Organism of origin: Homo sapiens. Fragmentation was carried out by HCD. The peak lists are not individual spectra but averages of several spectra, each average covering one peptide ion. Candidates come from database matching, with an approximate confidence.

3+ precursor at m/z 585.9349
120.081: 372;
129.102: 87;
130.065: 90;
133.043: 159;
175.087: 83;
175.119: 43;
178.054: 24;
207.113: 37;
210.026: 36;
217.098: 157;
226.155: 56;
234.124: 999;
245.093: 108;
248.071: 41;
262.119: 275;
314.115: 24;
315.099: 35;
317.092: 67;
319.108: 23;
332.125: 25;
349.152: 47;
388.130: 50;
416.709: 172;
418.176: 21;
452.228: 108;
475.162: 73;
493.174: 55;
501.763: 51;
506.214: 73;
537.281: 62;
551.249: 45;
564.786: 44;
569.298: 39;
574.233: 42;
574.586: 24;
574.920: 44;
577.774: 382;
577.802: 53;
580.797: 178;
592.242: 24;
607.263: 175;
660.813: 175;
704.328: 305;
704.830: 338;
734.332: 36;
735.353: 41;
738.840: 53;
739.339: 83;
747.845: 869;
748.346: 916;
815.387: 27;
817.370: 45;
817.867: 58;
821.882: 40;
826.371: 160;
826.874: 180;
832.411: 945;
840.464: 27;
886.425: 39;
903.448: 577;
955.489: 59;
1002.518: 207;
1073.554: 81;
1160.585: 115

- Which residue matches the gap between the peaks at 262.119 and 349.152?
  A difference of 87.033 is observed; it matches serine (S), residue mass 87.032.

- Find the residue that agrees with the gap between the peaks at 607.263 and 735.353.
  A difference of 128.090 is observed; it matches lysine (K), residue mass 128.095.

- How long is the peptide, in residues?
  Length: 16 residues.

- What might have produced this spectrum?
  NFSSC(cam)SAVAPKTGNRC(cam)
Confidence: near certain

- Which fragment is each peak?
  120.081 = F immonium | 133.043 = C(cam) immonium | 226.155 = PK internal | 234.124 = a2 | 245.093 = b2-NH3 | 248.071 = SC(cam) internal | 262.119 = b2 | 319.108 = C(cam)SA internal | 332.125 = b3-NH3 | 349.152 = b3 | 416.709 = y7++ | 418.176 = b4-H2O | 452.228 = y8++ | 501.763 = y9++ | 506.214 = y4 | 537.281 = y10++ | 580.797 = y11++ | 607.263 = y5 | 660.813 = y12++ | 704.328 = y13++ | 704.830 = y13++ isotope | 735.353 = y6 | 738.840 = y14-H2O++ | 739.339 = y14-H2O++ isotope | 747.845 = y14++ | 748.346 = y14++ isotope | 815.387 = y7-NH3 | 832.411 = y7 | 886.425 = y8-NH3 | 903.448 = y8 | 1002.518 = y9 | 1073.554 = y10 | 1160.585 = y11

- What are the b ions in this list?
  b2 and b3.

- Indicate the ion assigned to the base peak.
  The peak at m/z 234.124 is a2: the first 2 residues (NF), charge 1+, minus CO.